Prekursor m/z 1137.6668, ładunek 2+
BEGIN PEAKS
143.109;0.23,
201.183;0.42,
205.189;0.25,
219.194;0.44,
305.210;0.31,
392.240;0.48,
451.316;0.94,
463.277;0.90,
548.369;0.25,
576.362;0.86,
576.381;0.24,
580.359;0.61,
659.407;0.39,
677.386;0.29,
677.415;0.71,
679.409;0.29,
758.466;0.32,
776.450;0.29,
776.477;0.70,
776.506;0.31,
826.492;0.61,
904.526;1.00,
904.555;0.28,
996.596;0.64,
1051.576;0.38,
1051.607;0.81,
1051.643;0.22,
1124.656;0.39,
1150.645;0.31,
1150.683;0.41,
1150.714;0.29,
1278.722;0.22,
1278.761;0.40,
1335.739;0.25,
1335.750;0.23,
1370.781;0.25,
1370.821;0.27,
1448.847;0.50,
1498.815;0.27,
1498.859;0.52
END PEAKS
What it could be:
1. [iTRAQ8plex]-SALTVQFVQGIFVEK[iTRAQ8plex] - 99%
Mods: an iTRAQ 8-plex tag on the N-terminus and an iTRAQ 8-plex tag on K15
Matched intensity: 67%
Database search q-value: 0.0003
Precursor neutral mass: 2273.319 Da
Residues whose order the peaks leave open: F12-V13
Explained peaks:
| m/z | ion |
|---|---|
| 451.316 | y1 |
| 580.359 | y2 |
| 826.492 | y4 |
| 996.596 | y6 |
| 1124.656 | y7 |
| 1370.781 | y9 |
| 1498.859 | y10 |
| 392.240 | b1 |
| 463.277 | b2 |
| 576.362 | b3 |
| 677.415 | b4 |
| 776.477 | b5 |
| 904.555 | b6 |
| 1051.607 | b7 |
| 1150.683 | b8 |
| 1278.722 | b9 |
| 1335.750 | b10 |
| 1448.847 | b11 |
| 677.386 | y9-NH3 2+ |
| 659.407 | b4-H2O |
| 758.466 | b5-H2O |
| 548.369 | a3 |
| 305.210 | whole tag |

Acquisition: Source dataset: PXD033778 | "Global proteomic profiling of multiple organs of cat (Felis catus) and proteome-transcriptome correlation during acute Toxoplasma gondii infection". The sample material stems from Felis catus. The sample: time: 7 days post-infection. The protein sample was treated with trypsin for digestion. The mass spectrometer used for acquisition was TripleTOF 5600.